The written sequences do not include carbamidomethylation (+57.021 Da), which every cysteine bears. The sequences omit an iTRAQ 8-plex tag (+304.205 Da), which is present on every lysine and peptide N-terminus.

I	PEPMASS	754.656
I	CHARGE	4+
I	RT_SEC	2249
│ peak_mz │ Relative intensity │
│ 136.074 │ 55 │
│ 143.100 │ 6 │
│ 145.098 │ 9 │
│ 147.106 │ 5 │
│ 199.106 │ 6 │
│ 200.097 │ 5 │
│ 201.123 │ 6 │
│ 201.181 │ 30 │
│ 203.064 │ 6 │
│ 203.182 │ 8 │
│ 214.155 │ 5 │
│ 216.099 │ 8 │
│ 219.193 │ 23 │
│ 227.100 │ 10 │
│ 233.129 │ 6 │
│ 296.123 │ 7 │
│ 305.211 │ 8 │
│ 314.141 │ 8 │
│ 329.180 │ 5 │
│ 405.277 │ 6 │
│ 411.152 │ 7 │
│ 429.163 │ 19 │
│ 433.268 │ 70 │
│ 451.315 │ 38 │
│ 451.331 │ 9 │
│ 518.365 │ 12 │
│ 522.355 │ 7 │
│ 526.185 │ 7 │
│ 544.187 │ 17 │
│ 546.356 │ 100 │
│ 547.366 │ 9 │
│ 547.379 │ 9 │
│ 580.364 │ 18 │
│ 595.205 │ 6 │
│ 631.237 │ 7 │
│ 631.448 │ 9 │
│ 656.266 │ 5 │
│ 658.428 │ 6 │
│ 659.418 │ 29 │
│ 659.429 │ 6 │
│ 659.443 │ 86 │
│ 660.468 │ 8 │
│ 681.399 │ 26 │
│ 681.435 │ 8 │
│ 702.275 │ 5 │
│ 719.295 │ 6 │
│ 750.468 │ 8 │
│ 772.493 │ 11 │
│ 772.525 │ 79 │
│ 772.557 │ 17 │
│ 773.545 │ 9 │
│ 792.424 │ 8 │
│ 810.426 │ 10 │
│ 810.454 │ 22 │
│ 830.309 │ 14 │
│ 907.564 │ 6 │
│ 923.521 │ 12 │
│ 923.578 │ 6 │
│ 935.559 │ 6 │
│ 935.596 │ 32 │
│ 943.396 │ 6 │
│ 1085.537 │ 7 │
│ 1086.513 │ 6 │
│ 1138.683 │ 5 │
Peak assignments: 136.074 -> immonium Y; 201.123 -> int LS; 216.099 -> int SQ; 305.211 -> tag ion; 329.180 -> int QLS; 405.277 -> a1+; 429.163 -> int PESD; 433.268 -> b1+; 451.315 -> y1+; 518.365 -> a2+; 544.187 -> int PESDD; 546.356 -> b2+; 580.364 -> y2+; 631.448 -> a3+; 659.443 -> b3+; 681.399 -> y3+; 772.525 -> b4+; 810.454 -> y4+; 923.521 -> y5+; 935.596 -> b5+
Plausible peptides:
* QLLLYPESDDSAQLSQIETEK, probability 0.99
Intensity explained: 62% | Cleavages seen: 10 of 20 | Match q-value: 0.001 | From protein: Pyrophosphate--fructose 6-phosphate 1-phosphotransferase subunit alpha (PFP-ALPHA, A0A445B0R4) | Species: Arachis hypogaea | Stretches of unproven order: P6-Q16

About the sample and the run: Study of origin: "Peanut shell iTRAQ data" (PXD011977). Derived from Arachis hypogaea. Sample conditions: run type: fraction series; material: shell; extract: high-pH reversed-phase peptide fraction; itraq channels: mixed treatment conditions. Protease for the digest: trypsin. MS instrument: TripleTOF 5600.